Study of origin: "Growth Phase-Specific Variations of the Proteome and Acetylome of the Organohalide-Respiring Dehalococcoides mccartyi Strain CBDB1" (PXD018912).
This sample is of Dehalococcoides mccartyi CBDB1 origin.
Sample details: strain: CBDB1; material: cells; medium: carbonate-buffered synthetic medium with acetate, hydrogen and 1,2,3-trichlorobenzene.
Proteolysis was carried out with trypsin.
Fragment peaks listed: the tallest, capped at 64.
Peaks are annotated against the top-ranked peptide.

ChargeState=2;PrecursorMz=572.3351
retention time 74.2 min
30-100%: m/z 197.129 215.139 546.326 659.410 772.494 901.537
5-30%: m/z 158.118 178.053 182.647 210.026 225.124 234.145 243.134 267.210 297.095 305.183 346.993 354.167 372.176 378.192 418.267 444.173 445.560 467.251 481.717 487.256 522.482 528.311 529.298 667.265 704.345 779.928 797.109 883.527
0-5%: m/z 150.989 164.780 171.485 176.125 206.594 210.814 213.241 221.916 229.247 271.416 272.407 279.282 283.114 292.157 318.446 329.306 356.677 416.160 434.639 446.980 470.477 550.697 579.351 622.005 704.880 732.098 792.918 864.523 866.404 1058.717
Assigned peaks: y2 234.145, y3 305.183, y4 418.267, y5 546.326, y6 659.410, y7 772.494, y8 901.537, b2 243.134, b3 372.176, y5-H2O 528.311, y5-NH3 529.298, y8-H2O 883.527, b2-H2O 225.124, b3-H2O 354.167, b4-H2O 467.251, a2 215.139
Matches:
  EIEILQLASK [firm]
Mods: none
Formula: C51H90N12O17
Theoretical neutral mass: 1142.6547 Da
Precursor mass error: +0.8 ppm
Backbone bonds with an ion: 7 of 9
Species: Dehalococcoides mccartyi
Stretches of unproven order: E1-I2, S9-K10